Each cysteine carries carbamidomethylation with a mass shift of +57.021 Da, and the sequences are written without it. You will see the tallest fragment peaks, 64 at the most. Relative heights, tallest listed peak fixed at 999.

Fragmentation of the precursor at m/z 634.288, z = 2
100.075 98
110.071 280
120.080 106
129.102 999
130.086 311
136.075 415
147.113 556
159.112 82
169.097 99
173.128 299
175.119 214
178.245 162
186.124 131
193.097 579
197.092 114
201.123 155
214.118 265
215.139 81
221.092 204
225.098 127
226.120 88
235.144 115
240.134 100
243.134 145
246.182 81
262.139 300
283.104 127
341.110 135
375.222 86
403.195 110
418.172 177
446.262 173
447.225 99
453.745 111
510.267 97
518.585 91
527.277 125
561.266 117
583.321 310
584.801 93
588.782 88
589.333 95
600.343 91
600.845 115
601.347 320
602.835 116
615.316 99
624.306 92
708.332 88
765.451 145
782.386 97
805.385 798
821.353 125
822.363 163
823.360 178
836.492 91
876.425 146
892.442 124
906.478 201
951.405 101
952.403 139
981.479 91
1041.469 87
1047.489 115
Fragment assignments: y1 +K 147.11, y4 +NGE 447.23, y5 +N 561.27, y6 +F 708.33, y7 +P 805.39, y7^2 403.20, y8 +A 876.43, y10 +GN 1047.49, b2 +GY 221.09, b8 821.35, y1-H2O 129.10, y1-NH3 130.09, a2 193.10, immonium F 120.08, immonium Y 136.08
Putative IDs:
1) GYGNAPFNNGEK: 0.99
PTMs: none
Formula: C55H78N16O19
Theoretical neutral mass: 1266.5629 Da
Bond coverage: 7 of 11
Protein match: Hemin-binding protein (CUB97_05925, A0A2M8M9F8)
Organism: Prevotella intermedia
Observed mass: 1266.561 Da
Specificity: one end was not made by the enzyme

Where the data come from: This one is from Prevotella intermedia ATCC 25611 = DSM 20706. The study characterises C-terminal glycosylation and signal cleavage of type IX secretion system cargo proteins in Prevotella intermedia, which carry short or long C-terminal signal domains. Membrane and outer membrane vesicle fractions were partially deglycosylated, separated by SDS-PAGE into gel segments and analysed by LC-MS/MS; culture fluid proteins below 10 kDa were analysed to locate cleavage sites. Experimental condition: strain: ATCC 25611; medium: brain-heart infusion and tryptic soy broth with hemin, vitamin K and cysteine; time: 24 h growth. The digestion used trypsin. What were the spectra measured on? Orbitrap Fusion Lumos.